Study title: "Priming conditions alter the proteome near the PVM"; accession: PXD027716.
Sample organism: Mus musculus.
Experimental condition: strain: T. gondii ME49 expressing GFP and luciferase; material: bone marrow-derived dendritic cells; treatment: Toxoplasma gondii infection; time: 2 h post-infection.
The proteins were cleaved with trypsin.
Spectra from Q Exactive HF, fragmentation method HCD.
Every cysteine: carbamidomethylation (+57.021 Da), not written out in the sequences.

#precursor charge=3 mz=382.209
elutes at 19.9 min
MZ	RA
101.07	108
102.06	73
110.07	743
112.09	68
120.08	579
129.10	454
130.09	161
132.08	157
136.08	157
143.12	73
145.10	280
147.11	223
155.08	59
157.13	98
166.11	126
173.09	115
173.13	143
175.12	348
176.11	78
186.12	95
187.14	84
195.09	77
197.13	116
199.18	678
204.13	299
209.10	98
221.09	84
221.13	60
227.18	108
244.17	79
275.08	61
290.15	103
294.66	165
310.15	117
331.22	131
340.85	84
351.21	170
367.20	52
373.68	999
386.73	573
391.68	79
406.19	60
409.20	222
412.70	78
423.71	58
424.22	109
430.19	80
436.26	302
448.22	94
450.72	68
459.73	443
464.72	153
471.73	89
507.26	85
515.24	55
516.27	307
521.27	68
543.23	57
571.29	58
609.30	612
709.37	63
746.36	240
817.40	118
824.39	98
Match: LLTAHGQGYGK (almost certain)
Modifications: none; Chemical formula: C51H81N15O15; Theoretical neutral mass: 1143.6037 Da; Intensity explained: 60%; Cleavages seen: 9 of 10; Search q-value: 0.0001; Species: Mus musculus
Annotated peaks: 101.07 is imm. Q, 110.07 is imm. H, 129.10 is y1-H2O+, 130.09 is y1-NH3+, 136.08 is imm. Y, 145.10 is TA-CO internal, 147.11 is y1+, 155.08 is TA-H2O internal, 173.09 is TA internal, 186.12 is y2-H2O+, 195.09 is HG internal, 199.18 is a2+, 204.13 is y2+, 209.10 is AH internal, 221.09 is GY internal, 227.18 is b2+, 310.15 is TAH internal, 367.20 is y3+, 373.68 is y7++, 409.20 is y8++, 424.22 is y4+, 450.72 is y9-H2O++, 459.73 is y9++, 507.26 is y10-H2O++, 516.27 is y10++, 609.30 is y6+, 746.36 is y7+, 817.40 is y8+